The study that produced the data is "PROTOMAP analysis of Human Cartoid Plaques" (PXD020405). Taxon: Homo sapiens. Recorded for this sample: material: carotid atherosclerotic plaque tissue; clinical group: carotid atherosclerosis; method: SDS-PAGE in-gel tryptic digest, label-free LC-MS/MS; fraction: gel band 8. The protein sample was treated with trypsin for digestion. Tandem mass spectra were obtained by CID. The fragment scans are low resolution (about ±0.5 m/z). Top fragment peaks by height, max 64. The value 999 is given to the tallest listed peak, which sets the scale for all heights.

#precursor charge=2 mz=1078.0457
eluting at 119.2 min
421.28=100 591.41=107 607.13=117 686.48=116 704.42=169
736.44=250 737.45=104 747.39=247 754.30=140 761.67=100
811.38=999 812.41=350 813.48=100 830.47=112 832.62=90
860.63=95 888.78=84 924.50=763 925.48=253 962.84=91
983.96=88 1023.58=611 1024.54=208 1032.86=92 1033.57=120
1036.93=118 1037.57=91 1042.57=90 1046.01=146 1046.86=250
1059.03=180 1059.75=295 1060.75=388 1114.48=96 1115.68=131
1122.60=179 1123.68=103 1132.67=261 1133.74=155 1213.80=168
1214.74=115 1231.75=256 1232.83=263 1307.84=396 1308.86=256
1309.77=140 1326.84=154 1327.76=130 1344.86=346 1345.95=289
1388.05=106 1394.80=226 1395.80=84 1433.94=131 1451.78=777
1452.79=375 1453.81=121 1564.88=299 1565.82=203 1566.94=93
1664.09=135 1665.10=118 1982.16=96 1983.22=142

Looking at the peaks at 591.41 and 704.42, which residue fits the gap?
That is a gap of 113.01, so it matches leucine or isoleucine (L/I) (residue mass 113.08).

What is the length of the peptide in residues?
It contains 20 residues.

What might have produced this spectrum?
TYNIVLGSGQVVLGM[Oxidation]DM[Oxidation]GLR 99%

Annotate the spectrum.
754.30	y6
811.38	y7
924.50	y8
1023.58	y9
1122.60	y10
1307.84	y12
1394.80	y13
1451.78	y14
1564.88	y15
832.62	y16(2+)
591.41	b5
704.42	b6
1033.57	b10
1132.67	b11
1231.75	b12
1344.86	b13
736.44	y6-H2O
686.48	b6-H2O
830.47	b8-H2O
1115.68	b11-NH3
1213.80	b12-H2O
1326.84	b13-H2O
737.45	y6-H2O 13C
812.41	y7 13C
925.48	y8 13C
1024.54	y9 13C
1123.68	y10 13C
1133.74	b11 13C
1308.86	y12 13C
1345.95	b13 13C
1395.80	y13 13C
1452.79	y14 13C
1565.82	y15 13C

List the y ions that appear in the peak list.
y6, y7, y8, y9, y10, y12, y13, y14, y15 and y16.

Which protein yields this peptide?
Peptidyl-prolyl cis-trans isomerase FKBP9 (FKBP9, O95302), residues 415 to 434.

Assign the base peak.
mz=811.38; ion=y7; description=the last 7 residues (GMDMGLR), charge 1+

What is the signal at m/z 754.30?
m/z 754.30 is y6: the last 6 residues (MDMGLR), charge 1+.